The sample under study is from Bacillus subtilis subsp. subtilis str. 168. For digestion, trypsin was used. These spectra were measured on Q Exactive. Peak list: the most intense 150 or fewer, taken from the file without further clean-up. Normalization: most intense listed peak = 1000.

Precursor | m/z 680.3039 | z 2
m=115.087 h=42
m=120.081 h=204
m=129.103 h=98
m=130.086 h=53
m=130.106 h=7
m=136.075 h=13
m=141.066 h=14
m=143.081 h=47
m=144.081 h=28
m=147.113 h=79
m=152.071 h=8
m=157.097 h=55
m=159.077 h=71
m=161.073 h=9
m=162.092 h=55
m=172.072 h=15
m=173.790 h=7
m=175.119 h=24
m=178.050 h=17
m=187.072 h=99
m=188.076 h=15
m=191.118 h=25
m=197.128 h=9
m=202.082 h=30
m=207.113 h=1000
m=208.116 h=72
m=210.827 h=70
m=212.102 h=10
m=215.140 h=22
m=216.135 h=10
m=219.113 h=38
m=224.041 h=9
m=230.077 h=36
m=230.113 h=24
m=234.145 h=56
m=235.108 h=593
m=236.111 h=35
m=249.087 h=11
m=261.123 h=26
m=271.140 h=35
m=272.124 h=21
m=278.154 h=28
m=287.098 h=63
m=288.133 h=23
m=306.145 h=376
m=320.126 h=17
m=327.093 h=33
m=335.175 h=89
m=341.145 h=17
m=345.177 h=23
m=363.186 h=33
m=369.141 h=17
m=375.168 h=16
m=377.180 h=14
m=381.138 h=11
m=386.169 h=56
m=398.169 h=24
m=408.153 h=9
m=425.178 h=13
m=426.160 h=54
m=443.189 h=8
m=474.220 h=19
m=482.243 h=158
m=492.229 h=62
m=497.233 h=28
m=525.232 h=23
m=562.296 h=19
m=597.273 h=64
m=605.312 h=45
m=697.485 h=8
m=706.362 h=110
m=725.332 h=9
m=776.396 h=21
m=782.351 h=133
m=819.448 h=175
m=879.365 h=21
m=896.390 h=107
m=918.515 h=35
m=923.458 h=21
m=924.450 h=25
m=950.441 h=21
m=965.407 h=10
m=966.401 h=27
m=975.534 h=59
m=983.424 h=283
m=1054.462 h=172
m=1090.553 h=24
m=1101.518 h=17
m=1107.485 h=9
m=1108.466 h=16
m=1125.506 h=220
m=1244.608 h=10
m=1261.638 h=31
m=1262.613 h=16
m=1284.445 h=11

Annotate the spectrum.
y1 at 147.11; y2 at 278.15; y3 at 335.18; y4 at 482.24; y5 at 597.27; y6 at 725.33; y7 at 782.35; y8 at 896.39; y9 at 983.42; y10 at 1054.46; y11 at 1125.51; b2 at 235.11; b3 at 306.15; b4 at 377.18; y1-H2O at 129.10; y1-NH3 at 130.09; y2-NH3 at 261.12; y8-NH3 at 879.37; y9-H2O at 965.41; y9-NH3 at 966.40; y11-H2O at 1107.49; y11-NH3 at 1108.47; b3-H2O at 288.13; a2 at 207.11; int AA-CO at 115.09; int AS-H2O at 141.07; int AA at 143.08; int AS at 159.08; int NG at 172.07; int FA-CO at 191.12; int SN at 202.08; int AAS-H2O at 212.10; int FA at 219.11; int AAS at 230.11; int DFG at 320.13; imm. F at 120.08; y1-H2O 13C at 130.11; a2 13C at 208.12; b2 13C at 236.11

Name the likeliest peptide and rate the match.
SFAASNGQDFGMK
Conf.: secure, 99%

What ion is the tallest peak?
The peak at m/z 207.113 is the ion a2, which here means the first 2 residues (SF), charge 1+, minus CO.

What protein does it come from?
DNA topoisomerase 4 subunit A (parC, Q45066), residues 522 to 534.

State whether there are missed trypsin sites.
It has none.